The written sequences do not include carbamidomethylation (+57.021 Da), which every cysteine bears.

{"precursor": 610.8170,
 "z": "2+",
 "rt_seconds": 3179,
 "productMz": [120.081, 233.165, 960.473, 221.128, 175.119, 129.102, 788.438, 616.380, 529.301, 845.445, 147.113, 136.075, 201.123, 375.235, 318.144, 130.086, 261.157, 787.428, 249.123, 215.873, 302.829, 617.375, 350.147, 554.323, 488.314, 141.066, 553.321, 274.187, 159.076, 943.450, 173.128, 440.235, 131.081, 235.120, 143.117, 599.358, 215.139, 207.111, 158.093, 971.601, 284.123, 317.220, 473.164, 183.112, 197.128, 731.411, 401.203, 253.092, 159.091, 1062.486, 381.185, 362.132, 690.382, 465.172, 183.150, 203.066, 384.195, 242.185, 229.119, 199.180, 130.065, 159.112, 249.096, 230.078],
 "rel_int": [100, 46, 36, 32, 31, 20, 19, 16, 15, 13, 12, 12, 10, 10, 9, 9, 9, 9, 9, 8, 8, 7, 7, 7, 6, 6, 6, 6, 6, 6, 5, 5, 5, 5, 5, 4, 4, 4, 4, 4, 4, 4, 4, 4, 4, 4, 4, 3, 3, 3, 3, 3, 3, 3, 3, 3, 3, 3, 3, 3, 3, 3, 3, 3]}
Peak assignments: Imm-F at 120.081; y1-NH3 at 158.093; TV-CO internal at 173.128; y1 at 175.119; TV-H2O internal at 183.112; LT-H2O internal at 197.128; TV internal at 201.123; LT internal at 215.139; ID internal at 229.119; DN internal at 230.078; a2 at 233.165; b2 at 261.157; y2 at 274.187; y3 at 375.235; DNDQ internal at 473.164; y4 at 488.314; y5-NH3 at 599.358; y5 at 616.380; y6 at 731.411; y7 at 845.445; y8-NH3 at 943.450; y8 at 960.473
Candidate sequences:
1. FIDNDQLTVR (very high)
Calculated mass: 1219.6197 Da; Share of listed intensity explained: 53%; Cleavages seen: 8 of 9; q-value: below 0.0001; Organism: Proteus mirabilis

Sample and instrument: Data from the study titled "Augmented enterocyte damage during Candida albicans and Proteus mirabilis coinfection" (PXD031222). The study covers Candida albicans and Proteus mirabilis HI4320. The sample: strain: HI4320; medium: KBM cell culture medium; treatment: none (unconditioned medium); time: 5 h. Peptides were produced with trypsin as the protease. For these measurements the instrument was Q Exactive HF.